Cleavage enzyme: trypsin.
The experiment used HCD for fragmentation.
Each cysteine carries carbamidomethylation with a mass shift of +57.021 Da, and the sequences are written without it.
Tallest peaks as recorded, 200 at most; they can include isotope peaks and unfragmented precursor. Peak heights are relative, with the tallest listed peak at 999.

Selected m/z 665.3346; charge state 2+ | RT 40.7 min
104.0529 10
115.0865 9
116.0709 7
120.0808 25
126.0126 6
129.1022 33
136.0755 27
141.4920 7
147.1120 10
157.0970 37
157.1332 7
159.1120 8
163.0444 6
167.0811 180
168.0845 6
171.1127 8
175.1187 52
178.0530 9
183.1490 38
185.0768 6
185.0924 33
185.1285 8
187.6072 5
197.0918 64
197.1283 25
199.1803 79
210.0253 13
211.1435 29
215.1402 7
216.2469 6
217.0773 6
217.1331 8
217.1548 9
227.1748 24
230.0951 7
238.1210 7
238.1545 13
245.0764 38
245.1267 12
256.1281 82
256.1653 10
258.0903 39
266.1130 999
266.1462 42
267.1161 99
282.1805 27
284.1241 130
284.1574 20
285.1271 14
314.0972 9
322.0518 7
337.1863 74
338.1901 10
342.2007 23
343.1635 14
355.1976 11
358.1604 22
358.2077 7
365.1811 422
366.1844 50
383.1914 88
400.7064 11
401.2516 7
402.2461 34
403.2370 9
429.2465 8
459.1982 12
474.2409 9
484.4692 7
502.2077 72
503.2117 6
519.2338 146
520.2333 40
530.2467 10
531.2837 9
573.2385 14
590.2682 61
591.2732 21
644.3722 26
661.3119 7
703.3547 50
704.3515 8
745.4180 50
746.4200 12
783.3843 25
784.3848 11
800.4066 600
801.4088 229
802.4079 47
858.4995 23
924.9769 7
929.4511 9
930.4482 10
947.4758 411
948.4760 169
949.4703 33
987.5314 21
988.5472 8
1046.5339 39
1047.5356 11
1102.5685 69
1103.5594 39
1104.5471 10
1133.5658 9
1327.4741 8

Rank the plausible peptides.
1. (+42.01)-GPSVFPLAPCSR (99%)

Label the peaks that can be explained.
y1 +R 175.1187, y4 +PCS 519.2338, y5 +A 590.2682, y6 +L 703.3547, y7 +P 800.4066, y7++ 400.7064, y8 +F 947.4758, y8++ 474.2409, y9 +V 1046.5339, y10 +S 1133.5658, b2 +(+42.01)-GP 197.0918, b3 +S 284.1241, b4 +V 383.1914, y2-NH3 245.1267, y4-NH3 502.2077, y5-NH3 573.2385, y7-NH3 783.3843, y8-NH3 930.4482, b3-H2O 266.1130, b4-H2O 365.1811, a3 256.1281, a4 355.1976, int PS-CO 157.0970, int LA-CO 157.1332, int PS-H2O 167.0811, int PL-CO 183.1490, int PS 185.0924, int LA 185.1285, int PL 211.1435, int PC-CO 230.0951, int PC 258.0903, int PLA 282.1805, int PSV 284.1574, int FPLA 429.2465, F immonium 120.0808, int PS-H2O isotope 168.0845, b3-H2O isotope 267.1161, b3 isotope 285.1271, b4-H2O isotope 366.1844, y4-NH3 isotope 503.2117, y4 isotope 520.2333, y5 isotope 591.2732, y6 isotope 704.3515, y7-NH3 isotope 784.3848, y7 isotope 801.4088, y7 2nd isotope 802.4079, y8 isotope 948.4760, y9 isotope 1047.5356

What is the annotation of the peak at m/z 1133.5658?
m/z 1133.5658 is due to y10, that is, the last 10 residues (SVFPLAPCSR), charge 1+.

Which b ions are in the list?
b2, b3 and b4.